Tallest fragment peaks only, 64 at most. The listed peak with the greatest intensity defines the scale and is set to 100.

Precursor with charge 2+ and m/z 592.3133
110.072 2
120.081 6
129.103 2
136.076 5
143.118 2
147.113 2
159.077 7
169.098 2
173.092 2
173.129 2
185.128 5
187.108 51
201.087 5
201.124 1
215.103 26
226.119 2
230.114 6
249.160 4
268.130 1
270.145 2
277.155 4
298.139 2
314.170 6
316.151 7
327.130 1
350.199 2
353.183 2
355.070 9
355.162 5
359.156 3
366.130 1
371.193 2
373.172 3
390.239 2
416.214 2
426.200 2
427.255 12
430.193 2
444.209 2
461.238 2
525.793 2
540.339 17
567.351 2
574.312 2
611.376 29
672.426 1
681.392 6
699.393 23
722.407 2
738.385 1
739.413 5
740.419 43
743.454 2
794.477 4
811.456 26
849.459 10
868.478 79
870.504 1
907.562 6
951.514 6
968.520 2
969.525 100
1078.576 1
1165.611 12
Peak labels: 185.128 y_1 +R(+10.01), 314.170 y_2 +E, 427.255 y_3 +L, 540.339 y_4 +L, 611.376 y_5 +A, 740.419 y_6 +E, 811.456 y_7 +A, 868.478 y_8 +G, 969.525 y_9 +T, 215.103 b_2 +DV, 316.151 b_3 +T, 373.172 b_4 +G, 444.209 b_5 +A, 722.407 y_6-H2O, 951.514 y_9-H2O, 525.793 y_10-H2O 2+, 298.139 b_3-H2O, 355.162 b_4-H2O, 426.200 b_5-H2O, 187.108 a_2, 416.214 a_5, 159.077 internal-TG, 173.092 internal-AE-CO, 173.129 internal-VT-CO, 201.087 internal-AE, 201.124 internal-VT, 230.114 internal-TGA, 359.156 internal-TGAE
Candidate peptides:
  DVTGAEALLER(+10.01) [0.99]
Mods: a heavy SILAC label on R11 | Error: +0.1 ppm | Explained intensity: 77% | Cleavages seen: 9 of 10 | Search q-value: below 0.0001 | Source protein: Spectrin alpha chain, non-erythrocytic 1 (SPTAN1, Q13813) | Organism: Homo sapiens | Measured neutral mass: 1182.612 Da | Residues whose order the peaks leave open: D1-V2

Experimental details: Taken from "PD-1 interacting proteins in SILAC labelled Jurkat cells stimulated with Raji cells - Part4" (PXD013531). The sample originates from Homo sapiens. Jurkat-PD-1-OST cells mixed with SILAC heavy (Lys8/Arg10) Raji cells plus SEE, lysed in n-dodecyl-β-maltoside, Strep-Tactin affinity purification, trypsin digestion; Orbitrap Fusion Lumos HCD data-dependent acquisition. The sample: strain: Jurkat T cells with heavy-labelled Raji B cells; material: PD-1-OST affinity-purified complexes from cell lysate; extract: Strep-Tactin affinity purification. Digestion: trypsin. The instrument used was Orbitrap Fusion Lumos. Multiply charged fragments may be listed at their singly charged m/z, since the data were charge-deconvoluted.